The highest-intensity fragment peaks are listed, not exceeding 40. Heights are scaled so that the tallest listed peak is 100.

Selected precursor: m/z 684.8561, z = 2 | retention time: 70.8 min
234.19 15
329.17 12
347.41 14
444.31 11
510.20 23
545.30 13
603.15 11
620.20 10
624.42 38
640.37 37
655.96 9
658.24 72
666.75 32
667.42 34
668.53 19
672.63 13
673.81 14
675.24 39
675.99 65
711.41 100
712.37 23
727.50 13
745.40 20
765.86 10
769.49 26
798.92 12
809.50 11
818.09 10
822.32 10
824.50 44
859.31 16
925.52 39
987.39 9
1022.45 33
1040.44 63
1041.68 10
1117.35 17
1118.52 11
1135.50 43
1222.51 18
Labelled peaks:
ion	m/z
y2 +SK	234.19
y4 +YL	510.20
y5 +N	624.42
y6 +S	711.41
y7 +L	824.50
y8 +T	925.52
y9 +D	1040.44
b4	329.17
b5 +D	444.31
b6 +T	545.30
b7 +L	658.24
b8 +S	745.40
b9 +N	859.31
b10 +Y	1022.45
b11 +L	1135.50
b12 +S	1222.51
b7-H2O	640.37
b8-H2O	727.50
y3 or y6-H2O^2	347.41
precursor-H2O^2	675.99
y6 isotope	712.37
Peptide: GSALDTLSNYLSK
How sure: near certain
Modified residues: none; Chemical formula: C59H97N15O22; Intensity explained: 70%; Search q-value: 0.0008; Protein match: Saccharopine dehydrogenase (NAD(+), L-glutamate-forming) (A0A8W8LL21); Order not fixed by the main ion series: G1-L4

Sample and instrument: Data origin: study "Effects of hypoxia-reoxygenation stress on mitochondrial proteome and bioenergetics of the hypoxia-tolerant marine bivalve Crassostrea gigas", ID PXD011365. This sample is of Magallana gigas origin. Sample conditions: material: gill mitochondria. Peptides were generated by digestion with trypsin. Fragmentation = CID. Expect fragment mass errors of up to 0.5 m/z.